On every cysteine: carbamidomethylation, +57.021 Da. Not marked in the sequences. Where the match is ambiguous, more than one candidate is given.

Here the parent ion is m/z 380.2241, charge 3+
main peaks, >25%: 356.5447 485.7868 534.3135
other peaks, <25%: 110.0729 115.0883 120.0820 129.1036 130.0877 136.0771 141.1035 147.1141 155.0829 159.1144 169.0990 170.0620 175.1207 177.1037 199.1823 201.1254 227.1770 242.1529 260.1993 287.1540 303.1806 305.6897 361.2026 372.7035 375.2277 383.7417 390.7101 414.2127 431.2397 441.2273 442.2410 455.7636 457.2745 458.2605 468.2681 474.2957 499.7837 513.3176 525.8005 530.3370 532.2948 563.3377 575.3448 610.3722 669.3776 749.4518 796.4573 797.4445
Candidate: APGFRPPLQR
Chance of being right: 99%
Calculated mass: 1137.6407 Da | Protein match: Ankyrin repeat domain-containing protein 17 (ANKRD17, O75179) | Protein positions: 2305-2314 | Species: Homo sapiens | Neutral mass: 1137.650 Da | Residues the ladder does not order: P7-L8
Annotated peaks:
imm(F): 120.0820
a2: 141.1035
int PG: 155.0829
b2: 169.0990
y1: 175.1207
int LQ: 242.1529
y2: 303.1806
y5^2+: 305.6897
y9^3+: 356.5447
int GFR: 361.2026
y6-NH3^2+: 375.2277
y6^2+: 383.7417
y7^2+: 457.2745
y8^2+: 485.7868
y4: 513.3176
y9-NH3^2+: 525.8005
y9^2+: 534.3135
y5: 610.3722
y6-NH3: 749.4518

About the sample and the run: The analysed material came from Homo sapiens. The proteins underwent trypsin digestion. The technique used to fragment the peptides was HCD.